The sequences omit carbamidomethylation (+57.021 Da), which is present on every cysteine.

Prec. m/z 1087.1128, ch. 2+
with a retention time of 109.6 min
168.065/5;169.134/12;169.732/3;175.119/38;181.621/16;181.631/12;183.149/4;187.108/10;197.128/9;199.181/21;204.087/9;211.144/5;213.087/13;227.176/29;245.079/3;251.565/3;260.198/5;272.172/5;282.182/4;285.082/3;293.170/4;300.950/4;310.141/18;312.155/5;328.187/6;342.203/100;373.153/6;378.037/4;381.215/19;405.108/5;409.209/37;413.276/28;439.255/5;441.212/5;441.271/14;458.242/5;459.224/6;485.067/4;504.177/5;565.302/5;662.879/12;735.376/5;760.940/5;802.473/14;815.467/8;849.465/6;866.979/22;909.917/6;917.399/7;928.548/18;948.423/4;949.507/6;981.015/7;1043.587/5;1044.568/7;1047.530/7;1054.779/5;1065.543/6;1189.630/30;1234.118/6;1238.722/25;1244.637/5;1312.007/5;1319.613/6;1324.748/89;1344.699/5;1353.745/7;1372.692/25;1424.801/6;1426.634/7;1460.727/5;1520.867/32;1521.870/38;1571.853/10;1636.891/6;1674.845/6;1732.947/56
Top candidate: LIDVPDPVPALDLGQQLEIK [good]
Elemental formula: C99H165N23O31; Monoisotopic mass: 2172.2042 Da; Backbone bonds with an ion: 8 of 19
Annotation: y2 (260.198) | y7 (815.467) | y8 (928.548) | y12 (1324.748) | y12(2+) (662.879) | y14 (1520.867) | y14(2+) (760.940) | y16 (1732.947) | y16(2+) (866.979) | b2 (227.176) | b3 (342.203) | b4 (441.271) | b8 (849.465) | a2 (199.181) | a4 (413.276) | VP-28 internal (169.134) | VP internal (197.128) | PD internal (213.087) | PAL internal (282.182) | PDP internal (310.141) | DVP internal (312.155) | IDV internal (328.187) | VPDP internal (409.209) | y14+i (1521.870)
Probable second peptide in the scan: VCEDVFADPLNSAVQLAGLR (2+, m/z 1087.55): y1 (175.119) | b4 (504.177) | y12 (1238.722) | y13 (1353.745) | y15 (1571.853)

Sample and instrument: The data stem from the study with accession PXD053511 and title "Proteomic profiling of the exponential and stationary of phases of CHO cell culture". Taxonomy: Cricetulus griseus. Sample details: strain: CHO-K1GS (non-antibody producing); material: cell pellet; medium: CD FortiCHO with 4 mM L-glutamine; treatment: cycloheximide before harvest; dose: 100 µg/ml for 5 min; time: 96 h (exponential phase). Peptides were produced with trypsin as the protease. The measurements used Orbitrap Eclipse as the mass spectrometer and HCD for fragmentation.